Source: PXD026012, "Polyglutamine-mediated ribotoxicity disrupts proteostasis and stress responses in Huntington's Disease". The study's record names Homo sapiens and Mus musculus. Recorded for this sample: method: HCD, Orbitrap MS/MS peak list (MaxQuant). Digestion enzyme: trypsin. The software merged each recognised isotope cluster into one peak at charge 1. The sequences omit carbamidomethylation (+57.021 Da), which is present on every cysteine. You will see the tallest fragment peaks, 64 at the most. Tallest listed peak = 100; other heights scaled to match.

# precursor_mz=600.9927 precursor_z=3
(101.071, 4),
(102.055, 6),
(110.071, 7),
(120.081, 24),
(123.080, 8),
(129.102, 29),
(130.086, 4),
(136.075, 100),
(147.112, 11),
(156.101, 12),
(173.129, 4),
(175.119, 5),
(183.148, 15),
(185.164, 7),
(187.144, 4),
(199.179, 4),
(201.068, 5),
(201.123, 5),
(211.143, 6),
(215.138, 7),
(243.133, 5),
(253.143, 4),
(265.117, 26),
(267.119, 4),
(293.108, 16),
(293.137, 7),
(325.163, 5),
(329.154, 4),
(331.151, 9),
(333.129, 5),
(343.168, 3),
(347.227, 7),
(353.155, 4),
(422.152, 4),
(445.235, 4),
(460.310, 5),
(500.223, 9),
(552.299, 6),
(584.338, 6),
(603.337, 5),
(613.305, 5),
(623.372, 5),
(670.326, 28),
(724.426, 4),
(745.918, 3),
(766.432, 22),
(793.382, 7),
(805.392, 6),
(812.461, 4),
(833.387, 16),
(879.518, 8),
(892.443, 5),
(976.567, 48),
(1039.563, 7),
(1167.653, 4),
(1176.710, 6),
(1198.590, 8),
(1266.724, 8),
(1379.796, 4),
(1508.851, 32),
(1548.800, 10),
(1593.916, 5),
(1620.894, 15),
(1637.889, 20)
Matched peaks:
y1 147.112
y2 347.227
y3 460.310
y4 623.372
y5 724.426
y8 1039.563
y9 1167.653
y9^2 584.338
y10 1266.724
y11 1379.796
y12 1508.851
y13 1637.889
b2 293.108
b3 422.152
y1-18 129.102
y1-17 130.086
y12-18^2 745.918
a2 265.117
int EI-28 215.138
int EI 243.133
immonium E 102.055
immonium Y 136.075
Matches:
1. YEEIVKEVSTYIK(lac)K (confidence 75%)